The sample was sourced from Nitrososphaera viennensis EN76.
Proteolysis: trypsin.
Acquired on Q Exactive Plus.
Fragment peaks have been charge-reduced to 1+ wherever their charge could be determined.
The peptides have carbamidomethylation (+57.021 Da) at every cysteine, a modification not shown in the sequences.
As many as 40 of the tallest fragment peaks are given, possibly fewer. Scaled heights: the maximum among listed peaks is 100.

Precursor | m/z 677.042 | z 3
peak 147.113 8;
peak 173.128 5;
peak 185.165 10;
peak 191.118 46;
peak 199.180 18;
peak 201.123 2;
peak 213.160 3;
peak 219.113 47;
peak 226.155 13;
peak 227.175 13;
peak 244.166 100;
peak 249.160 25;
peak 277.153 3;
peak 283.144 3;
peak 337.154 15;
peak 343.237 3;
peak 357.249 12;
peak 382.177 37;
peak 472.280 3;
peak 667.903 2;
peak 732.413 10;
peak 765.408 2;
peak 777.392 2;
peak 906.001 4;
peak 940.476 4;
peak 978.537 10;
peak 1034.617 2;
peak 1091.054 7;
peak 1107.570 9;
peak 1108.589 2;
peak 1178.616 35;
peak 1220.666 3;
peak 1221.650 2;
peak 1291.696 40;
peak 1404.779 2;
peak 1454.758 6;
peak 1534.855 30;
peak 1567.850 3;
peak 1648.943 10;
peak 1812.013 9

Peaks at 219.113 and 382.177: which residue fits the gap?
Observed difference: 163.064. Matching residue: tyrosine (Y). Residue mass: 163.063.

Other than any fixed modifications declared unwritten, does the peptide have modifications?
None.

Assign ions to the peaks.
y_2	244.17
b_2	219.11
a_2	191.12
b_3	382.18
y_15	1534.86
internal-YI-28	249.16
y_2-18	226.16
y_3	357.25
internal-VL-28	185.17
y_14(2+)	732.41
y_1	147.11
y_17(2+)	906.00
internal-YI	277.15
internal-VL	213.16
y_4	472.28
y_13(2+)	667.90
y_10	1034.62

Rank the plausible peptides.
AFYIAESGRPGPVLVDIPK (prob. 0.99)

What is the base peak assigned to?
The peak at m/z 244.166 is y_2: the last 2 residues (PK), charge 1+.

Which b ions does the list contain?
b2 and b3.

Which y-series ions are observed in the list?
y1, y2, y3, y4, y10, y13, y14, y15 and y17.

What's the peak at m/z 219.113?
The peak at m/z 219.113 belongs to b_2, i.e. the first 2 residues (AF), charge 1+.